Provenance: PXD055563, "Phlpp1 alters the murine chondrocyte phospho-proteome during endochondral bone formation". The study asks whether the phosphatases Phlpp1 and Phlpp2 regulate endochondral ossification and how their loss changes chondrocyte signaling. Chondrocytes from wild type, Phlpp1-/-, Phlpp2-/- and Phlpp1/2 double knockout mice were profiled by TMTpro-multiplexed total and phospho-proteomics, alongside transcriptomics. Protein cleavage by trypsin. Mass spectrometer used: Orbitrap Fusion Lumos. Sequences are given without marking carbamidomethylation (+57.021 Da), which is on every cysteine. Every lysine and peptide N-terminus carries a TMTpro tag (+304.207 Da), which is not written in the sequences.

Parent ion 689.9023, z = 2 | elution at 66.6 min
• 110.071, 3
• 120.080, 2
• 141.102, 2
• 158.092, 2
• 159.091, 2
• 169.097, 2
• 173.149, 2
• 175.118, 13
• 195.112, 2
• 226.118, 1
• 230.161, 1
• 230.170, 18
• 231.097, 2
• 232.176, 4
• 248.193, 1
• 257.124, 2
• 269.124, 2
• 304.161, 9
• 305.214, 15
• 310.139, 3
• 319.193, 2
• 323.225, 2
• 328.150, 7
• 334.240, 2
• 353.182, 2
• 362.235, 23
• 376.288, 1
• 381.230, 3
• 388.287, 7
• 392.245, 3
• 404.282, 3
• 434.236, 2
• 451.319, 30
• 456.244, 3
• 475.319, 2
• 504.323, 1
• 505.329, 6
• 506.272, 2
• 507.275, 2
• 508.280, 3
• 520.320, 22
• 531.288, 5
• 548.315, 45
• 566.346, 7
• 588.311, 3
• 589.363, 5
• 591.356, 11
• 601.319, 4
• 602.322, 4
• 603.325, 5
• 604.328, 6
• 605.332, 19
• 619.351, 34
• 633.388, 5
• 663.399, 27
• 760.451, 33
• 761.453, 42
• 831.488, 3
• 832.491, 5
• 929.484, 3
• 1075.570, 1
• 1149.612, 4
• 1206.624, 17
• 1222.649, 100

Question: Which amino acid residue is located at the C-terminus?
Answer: Lysine, i.e. K.

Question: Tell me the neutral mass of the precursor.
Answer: Taking the proton mass 1.00728 off the m/z and then multiplying by 2 gives 1377.790 Da.

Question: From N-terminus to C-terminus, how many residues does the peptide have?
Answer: 7 residues.

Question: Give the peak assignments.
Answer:
451.319,y1 +K
566.346,y2 +D
663.399,y3 +P
760.451,y4 +P
831.488,y5 +A
362.235,b1 +G
548.315,b2 +W
619.351,b3 +A
334.240,a1
520.320,a2
591.356,a3
310.139,int PPD
159.091,immonium W
305.214,tag ion

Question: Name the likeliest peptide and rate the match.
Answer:
#1 GWAPPDK (confidence 99%)

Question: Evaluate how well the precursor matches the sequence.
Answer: Calculated m/z 689.9024 implies an error of -0.1 ppm.

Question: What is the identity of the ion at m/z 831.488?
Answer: m/z 831.488 is identified as y5, representing the last 5 residues (APPDK), charge 1+.

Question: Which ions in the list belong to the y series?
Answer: y1, y2, y3, y4 and y5.